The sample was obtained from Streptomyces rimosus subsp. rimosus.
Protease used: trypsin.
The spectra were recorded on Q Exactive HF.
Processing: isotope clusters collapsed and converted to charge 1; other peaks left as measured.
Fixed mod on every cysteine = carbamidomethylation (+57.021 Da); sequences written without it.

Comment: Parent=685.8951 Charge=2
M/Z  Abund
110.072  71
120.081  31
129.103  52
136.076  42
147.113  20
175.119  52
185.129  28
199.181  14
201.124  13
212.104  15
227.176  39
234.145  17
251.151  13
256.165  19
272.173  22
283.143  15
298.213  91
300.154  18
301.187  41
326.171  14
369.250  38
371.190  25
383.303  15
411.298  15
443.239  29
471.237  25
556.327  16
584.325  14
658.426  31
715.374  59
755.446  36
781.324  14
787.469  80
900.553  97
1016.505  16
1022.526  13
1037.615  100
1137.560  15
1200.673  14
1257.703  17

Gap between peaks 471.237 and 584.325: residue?
The distance between the peaks is 113.088, which fits the residue mass of leucine or isoleucine (L/I), 113.084.

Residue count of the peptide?
12 residues in total.

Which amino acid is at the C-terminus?
R, arginine.

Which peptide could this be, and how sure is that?
LGYHLESALLVR
Confidence: 99%

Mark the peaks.
110.072  Imm-H
136.076  Imm-Y
175.119  y1
185.129  AL internal
199.181  LL-CO internal
227.176  LL internal
251.151  HL internal
298.213  ALL internal
443.239  a4
471.237  b4
556.327  a5
584.325  b5
658.426  y6
787.469  y7
900.553  y8
1037.615  y9
1200.673  y10
1257.703  y11

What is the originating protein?
Ribonuclease 3 (rnc, A0ABY3YYC7), residues 31 to 42.

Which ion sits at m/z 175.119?
Ion y1 is the peak at m/z 175.119: the last residue (R), charge 1+.